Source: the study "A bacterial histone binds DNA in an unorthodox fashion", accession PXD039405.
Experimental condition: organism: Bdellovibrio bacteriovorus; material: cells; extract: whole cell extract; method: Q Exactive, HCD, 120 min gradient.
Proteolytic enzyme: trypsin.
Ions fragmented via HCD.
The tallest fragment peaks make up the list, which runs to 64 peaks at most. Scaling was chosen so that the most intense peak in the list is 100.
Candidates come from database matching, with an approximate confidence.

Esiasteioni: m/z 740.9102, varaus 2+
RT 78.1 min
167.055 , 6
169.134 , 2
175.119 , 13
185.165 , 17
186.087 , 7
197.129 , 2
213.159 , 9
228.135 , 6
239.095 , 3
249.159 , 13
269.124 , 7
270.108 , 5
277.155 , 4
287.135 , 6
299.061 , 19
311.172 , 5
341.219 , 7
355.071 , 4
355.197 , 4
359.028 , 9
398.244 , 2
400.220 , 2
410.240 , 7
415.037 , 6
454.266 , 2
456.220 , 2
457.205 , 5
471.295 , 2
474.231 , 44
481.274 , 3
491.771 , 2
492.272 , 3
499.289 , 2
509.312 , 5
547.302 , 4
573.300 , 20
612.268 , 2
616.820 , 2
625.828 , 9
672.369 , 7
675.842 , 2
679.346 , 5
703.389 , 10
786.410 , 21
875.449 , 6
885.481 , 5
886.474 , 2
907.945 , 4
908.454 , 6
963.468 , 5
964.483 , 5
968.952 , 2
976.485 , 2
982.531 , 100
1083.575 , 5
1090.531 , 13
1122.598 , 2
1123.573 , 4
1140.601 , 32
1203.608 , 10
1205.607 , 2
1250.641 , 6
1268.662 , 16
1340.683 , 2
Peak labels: 982.531 y9, 474.231 y4, 1140.601 y11, 786.410 y7, 573.300 y5, 185.165 a2, 1268.662 y12, 175.119 y1, 625.828 y12-H2O 2+, 213.159 b2, 672.369 y6, 410.240 internal PVNV, 269.124 internal QGT-H2O, 186.087 internal QG, 341.219 b3, 287.135 internal QGT, 228.135 internal VQ, 1250.641 y12-H2O, 509.312 internal PVNVV, 1083.575 y10, 311.172 internal PVN, 457.205 y4-NH3, 885.481 y8, 355.197 internal GTPV, 1123.573 y11-NH3, 481.274 b5-H2O, 499.289 b5, 169.134 internal PV-CO, 398.244 b4, 491.771 y9 2+, 1122.598 y11-H2O, 471.295 a5, 456.220 y4-H2O, 197.129 internal PV
Possible peptides:
  IVQGTPVNVVPSDR (prob. 99%)
Mods: none | Monoisotopic mass: 1479.8045 Da | Error: +0.9 ppm | Bonds covered: 10 of 13 | Protein match: FHA domain-containing protein (B9G79_12875, A0A1Z3NAB8) | Position in protein: 73-86 | Taxon: Bdellovibrio bacteriovorus | Measured neutral mass: 1479.806 Da